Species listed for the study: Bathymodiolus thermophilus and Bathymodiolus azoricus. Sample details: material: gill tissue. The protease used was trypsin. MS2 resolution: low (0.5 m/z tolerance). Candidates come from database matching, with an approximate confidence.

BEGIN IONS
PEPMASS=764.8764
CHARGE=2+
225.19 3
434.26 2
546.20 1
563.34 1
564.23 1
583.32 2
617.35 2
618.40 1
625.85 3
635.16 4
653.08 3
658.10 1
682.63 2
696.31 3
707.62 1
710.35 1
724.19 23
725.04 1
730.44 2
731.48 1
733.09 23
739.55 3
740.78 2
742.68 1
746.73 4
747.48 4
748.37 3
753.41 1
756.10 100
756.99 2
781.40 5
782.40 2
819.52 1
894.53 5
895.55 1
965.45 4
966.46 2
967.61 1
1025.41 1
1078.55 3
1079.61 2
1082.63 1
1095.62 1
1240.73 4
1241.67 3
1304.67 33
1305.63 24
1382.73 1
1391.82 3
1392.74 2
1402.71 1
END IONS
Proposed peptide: HSPELAIAM(ox)ETWK
Probability: 0.99
Next best: none in contention
Molecular formula: C68H105N17O21S
Calculated monoisotopic mass: 1527.7392 Da
Share of listed intensity explained: 69%
Bonds covered: 9 of 12
Measured neutral mass: 1527.738 Da
Residues the ladder does not order: P3-E4, T11-K13
Fragment matches:
* 434.26 = y3 +TWK
* 563.34 = y4 +E
* 710.35 = y5 +M(ox)
* 781.40 = y6 +A
* 894.53 = y7 +I
* 965.45 = y8 +A
* 1078.55 = y9 +L
* 1304.67 = y11 +PE
* 653.08 = y11^2+
* 1391.82 = y12 +S
* 696.31 = y12^2+
* 225.19 = b2 +HS
* 748.37 = b7
* 966.46 = b9 +AM(ox)
* 617.35 = b6-H2O
* 730.44 = b7-H2O
* 756.10 = parent-H2O^2+
* 731.48 = b7-H2O isotope
* 782.40 = y6 isotope
* 895.55 = y7 isotope
* 967.61 = b9 isotope
* 1079.61 = y9 isotope
* 1305.63 = y11 isotope
* 1392.74 = y12 isotope